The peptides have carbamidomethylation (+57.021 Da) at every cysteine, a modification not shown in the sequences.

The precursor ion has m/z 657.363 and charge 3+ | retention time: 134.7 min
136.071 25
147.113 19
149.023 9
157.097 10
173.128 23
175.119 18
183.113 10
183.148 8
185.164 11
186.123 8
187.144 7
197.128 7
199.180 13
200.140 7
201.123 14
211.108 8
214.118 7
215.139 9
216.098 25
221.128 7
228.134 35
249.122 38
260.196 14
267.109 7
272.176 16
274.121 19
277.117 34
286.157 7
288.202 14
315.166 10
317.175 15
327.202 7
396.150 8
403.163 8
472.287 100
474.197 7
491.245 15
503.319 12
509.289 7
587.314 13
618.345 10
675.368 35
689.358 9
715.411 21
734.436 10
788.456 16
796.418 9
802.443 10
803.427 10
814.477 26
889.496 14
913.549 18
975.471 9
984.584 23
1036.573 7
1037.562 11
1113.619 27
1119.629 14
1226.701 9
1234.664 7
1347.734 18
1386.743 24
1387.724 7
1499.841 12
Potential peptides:
- GVTNVICLEAVVKDPISR | 0.99
PTMs: only the fixed ones; Molecular formula: C85H148N24O27S; Calculated monoisotopic mass: 1969.0666 Da; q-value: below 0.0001; Observed mass: 1969.067 Da
Assignments: y4 472.287, y4-NH3(2+) 228.134, y10 1113.619, y7 814.477, y12 1386.743, y9 984.584, y6 715.411, y1 175.119, y8 913.549, y5 587.314, b2 157.097, internal VTN 315.166, y11 1226.701, internal CLE 403.163, internal NVI 327.202

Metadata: Biological source: Schistosoma mansoni. Conditions of this sample: material: male posterior third (back end); time: adult, 45 days after mouse infection; sex: male. Protein cleavage by trypsin.